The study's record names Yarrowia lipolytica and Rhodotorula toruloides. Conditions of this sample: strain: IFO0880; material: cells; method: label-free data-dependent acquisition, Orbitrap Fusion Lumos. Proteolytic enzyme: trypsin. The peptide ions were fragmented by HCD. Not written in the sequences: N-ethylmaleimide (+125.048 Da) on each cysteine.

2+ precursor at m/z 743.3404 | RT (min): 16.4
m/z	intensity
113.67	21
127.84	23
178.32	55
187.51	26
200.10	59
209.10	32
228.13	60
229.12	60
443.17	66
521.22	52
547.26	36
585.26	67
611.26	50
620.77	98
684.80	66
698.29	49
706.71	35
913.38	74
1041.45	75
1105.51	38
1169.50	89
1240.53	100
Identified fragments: 209.10 (b2), 443.17 (b4), 611.26 (b6), 698.29 (b7), 913.38 (b9), 1041.45 (b10), 521.22 (b10²⁺), 1169.50 (b11), 585.26 (b11²⁺), 1240.53 (b12), 620.77 (b12²⁺), 684.80 (b13²⁺), 228.13 (y2-H2O), 229.12 (y2-NH3), 200.10 (int. QA)
Assignment: AHSM[Oxidation]PASSQQQAQV (confidence 0.99)
Formula: C59H96N20O23S
Calculated monoisotopic mass: 1484.6678 Da
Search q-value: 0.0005
Precursor neutral mass: 1484.666 Da
Residues the ladder does not order: A1-H2, S3-M4, P5-A6, S8-Q9